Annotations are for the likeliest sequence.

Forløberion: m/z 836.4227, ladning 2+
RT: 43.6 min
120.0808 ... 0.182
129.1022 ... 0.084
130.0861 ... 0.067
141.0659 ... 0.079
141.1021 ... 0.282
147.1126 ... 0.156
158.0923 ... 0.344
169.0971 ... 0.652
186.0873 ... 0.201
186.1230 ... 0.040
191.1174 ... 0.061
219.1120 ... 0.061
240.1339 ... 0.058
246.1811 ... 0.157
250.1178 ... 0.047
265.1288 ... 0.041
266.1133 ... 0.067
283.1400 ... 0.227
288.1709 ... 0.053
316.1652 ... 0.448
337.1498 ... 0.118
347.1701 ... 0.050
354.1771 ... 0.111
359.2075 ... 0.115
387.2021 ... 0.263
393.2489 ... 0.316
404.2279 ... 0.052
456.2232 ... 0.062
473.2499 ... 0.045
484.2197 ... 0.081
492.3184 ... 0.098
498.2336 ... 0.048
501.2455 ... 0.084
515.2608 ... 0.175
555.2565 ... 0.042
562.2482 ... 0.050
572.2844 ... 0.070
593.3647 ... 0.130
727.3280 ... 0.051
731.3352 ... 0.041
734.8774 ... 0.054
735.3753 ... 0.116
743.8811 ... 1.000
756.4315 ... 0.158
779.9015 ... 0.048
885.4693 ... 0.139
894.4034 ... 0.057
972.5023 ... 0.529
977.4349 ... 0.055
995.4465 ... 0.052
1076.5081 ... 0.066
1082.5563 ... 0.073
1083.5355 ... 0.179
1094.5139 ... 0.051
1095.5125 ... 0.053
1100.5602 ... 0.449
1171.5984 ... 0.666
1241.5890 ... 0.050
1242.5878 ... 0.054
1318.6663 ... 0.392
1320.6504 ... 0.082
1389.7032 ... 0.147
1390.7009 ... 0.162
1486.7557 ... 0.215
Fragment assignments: 120.0808 immonium F, 129.1022 y(1)-H2O, 130.0861 y(1)-NH3, 141.1021 AP-CO internal, 147.1126 y(1), 158.0923 a(2), 169.0971 AP internal, 186.0873 b(2), 191.1174 AF-CO internal, 219.1120 AF internal, 240.1339 APA internal, 246.1811 y(2), 265.1288 b(3)-H2O, 266.1133 b(3)-NH3, 283.1400 b(3), 316.1652 PAF internal, 337.1498 b(4)-NH3, 347.1701 FAQ internal, 354.1771 b(4), 387.2021 APAF internal, 393.2489 y(3), 473.2499 a(5), 484.2197 b(5)-NH3, 492.3184 y(4), 501.2455 b(5), 515.2608 PAFAQ internal, 555.2565 b(6)-NH3, 572.2844 b(6), 593.3647 y(5), 734.8774 y(13)-H2O 2+, 735.3753 y(13)-NH3 2+, 743.8811 y(13) 2+, 756.4315 y(6), 885.4693 y(7), 972.5023 y(8), 1082.5563 y(9)-H2O, 1083.5355 y(9)-NH3, 1100.5602 y(9), 1171.5984 y(10), 1318.6663 y(11), 1389.7032 y(12), 1390.7009 y(12) isotope, 1486.7557 y(13)
Peptide call: NAPAFAQSEYTVFVK [99%]
Molecular formula: C78H114N18O23; Calculated monoisotopic mass: 1670.8304 Da; Intensity explained: 88%; Neutral mass: 1670.831 Da; Residues whose order the peaks leave open: N1-A2

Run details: The origin of the sample is Homo sapiens. The experiment used HCD for fragmentation.